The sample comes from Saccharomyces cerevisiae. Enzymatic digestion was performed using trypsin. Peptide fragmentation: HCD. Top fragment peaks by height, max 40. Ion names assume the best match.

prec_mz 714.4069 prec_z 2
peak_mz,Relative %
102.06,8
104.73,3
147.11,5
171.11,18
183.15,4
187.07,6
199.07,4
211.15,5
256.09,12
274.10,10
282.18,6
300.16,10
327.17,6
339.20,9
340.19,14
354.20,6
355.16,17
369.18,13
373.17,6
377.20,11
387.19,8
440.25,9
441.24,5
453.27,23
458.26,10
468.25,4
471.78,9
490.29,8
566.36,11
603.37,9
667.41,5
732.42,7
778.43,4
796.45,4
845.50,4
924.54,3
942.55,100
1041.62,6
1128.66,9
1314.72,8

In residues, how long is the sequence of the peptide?
It contains 13 residues.

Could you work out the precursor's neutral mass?
A neutral mass of 1426.799 Da follows from (m/z − 1.00728) × 2.

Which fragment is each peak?
942.55,y8+
453.27,internal-PLEL
171.11,b2+
340.19,internal-PLE
369.18,b4-H2O+
256.09,internal-GES-H2O
377.20,y3+
566.36,internal-PLELI
274.10,internal-GES
300.16,b3+
471.78,y8++
1128.66,y10+
603.37,y5+
1314.72,y12+
387.19,b4+
490.29,y4+
102.06,Imm-E
732.42,y6+
373.17,internal-GESV
187.07,internal-GE
1041.62,y9+
667.41,internal-PLELIT
147.11,y1+
211.15,internal-PL
468.25,b5-H2O+
845.50,y7+
183.15,internal-PL-CO
924.54,y8-H2O+

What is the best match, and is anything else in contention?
{"IGESVPLELITEK": "99%"}

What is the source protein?
Alanine--glyoxylate aminotransferase 1 (AGX1, P43567), residues 120 to 132.